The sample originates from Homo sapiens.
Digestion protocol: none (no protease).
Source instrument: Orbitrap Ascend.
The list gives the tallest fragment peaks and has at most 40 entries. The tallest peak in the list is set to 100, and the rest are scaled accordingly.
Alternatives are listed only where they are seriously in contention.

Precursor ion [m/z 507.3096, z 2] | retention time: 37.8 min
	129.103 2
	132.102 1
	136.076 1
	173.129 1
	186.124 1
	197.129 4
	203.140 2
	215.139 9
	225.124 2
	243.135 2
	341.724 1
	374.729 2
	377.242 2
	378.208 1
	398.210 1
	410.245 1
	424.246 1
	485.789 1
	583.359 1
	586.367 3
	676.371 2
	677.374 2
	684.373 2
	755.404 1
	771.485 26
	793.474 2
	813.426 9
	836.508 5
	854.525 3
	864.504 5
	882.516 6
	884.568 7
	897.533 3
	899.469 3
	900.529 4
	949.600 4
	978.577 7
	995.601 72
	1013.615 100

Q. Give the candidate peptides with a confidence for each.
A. ELGKRVQAL
Est. probability: 0.99
Other possibilities: none

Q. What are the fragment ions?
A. y_1 at 132.102; y_2 at 203.140; y_5 at 586.367; y_7 at 771.485; y_8 at 884.568; b_2 at 243.135; b_8 at 882.516; b_2-18 at 225.124; b_4-18 at 410.245; b_7-18 at 793.474; b_8-18 at 864.504; a_2 at 215.139; a_8 at 854.525; precursor at 1013.615

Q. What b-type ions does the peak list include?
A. b2 and b8.

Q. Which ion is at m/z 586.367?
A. m/z 586.367 represents y_5, namely the last 5 residues (RVQAL), charge 1+.

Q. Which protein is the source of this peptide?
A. CREB/ATF bZIP transcription factor (CREBZF, Q9NS37), residues 252 to 260.